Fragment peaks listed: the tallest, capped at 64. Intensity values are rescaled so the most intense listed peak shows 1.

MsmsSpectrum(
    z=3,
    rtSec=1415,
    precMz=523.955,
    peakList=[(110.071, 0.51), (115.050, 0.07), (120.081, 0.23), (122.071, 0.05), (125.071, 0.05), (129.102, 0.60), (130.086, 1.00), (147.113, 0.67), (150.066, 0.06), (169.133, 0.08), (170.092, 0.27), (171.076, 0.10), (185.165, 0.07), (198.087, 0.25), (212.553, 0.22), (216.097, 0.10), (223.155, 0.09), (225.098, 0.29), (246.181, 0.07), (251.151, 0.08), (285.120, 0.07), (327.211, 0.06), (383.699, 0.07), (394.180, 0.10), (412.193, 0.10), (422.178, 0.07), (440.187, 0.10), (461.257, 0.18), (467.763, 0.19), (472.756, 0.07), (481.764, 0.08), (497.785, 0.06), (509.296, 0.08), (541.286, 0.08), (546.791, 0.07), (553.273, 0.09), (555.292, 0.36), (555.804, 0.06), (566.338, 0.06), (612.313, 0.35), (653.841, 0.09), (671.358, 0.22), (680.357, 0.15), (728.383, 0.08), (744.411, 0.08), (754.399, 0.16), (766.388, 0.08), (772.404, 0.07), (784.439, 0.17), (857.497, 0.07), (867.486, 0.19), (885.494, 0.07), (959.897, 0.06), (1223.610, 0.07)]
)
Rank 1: GGTSHLGRPVFNTVK - 0.99
Elemental formula: C69H112N22O20; Calculated monoisotopic mass: 1568.8423 Da; Share of listed intensity explained: 66%; Backbone bonds with an ion: 10 of 14; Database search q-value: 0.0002; Measured neutral mass: 1568.843 Da; Residues whose order the peaks leave open: S4-H5, G7-R8, P9-V10
Peak assignments: 110.071 [imm. H], 115.050 [b2], 120.081 [imm. F], 129.102 [y1-H2O], 130.086 [y1-NH3], 147.113 [y1], 198.087 [b3-H2O], 216.097 [b3], 223.155 [internal HL-CO], 225.098 [internal SH], 246.181 [y2], 251.151 [internal HL], 285.120 [b4-H2O], 327.211 [internal LGR], 383.699 [b8^2], 412.193 [a5], 422.178 [b5-H2O], 440.187 [b5], 472.756 [b10-H2O^2], 481.764 [b10^2], 509.296 [y9^2], 546.791 [b11-NH3^2], 553.273 [b6], 555.292 [b11^2], 612.313 [b12^2], 653.841 [b13-H2O^2], 766.388 [b8], 1223.610 [b12]

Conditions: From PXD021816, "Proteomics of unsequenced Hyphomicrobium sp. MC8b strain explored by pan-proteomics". Sampled organism(s): Hyphomicrobium sp. MC8b. Sample details: strain: MC8b; material: cells; medium: mineral minimal medium; time: exponential phase; genome: PRJEB40967. Digestion enzyme: trypsin. Data acquired on Q Exactive HF.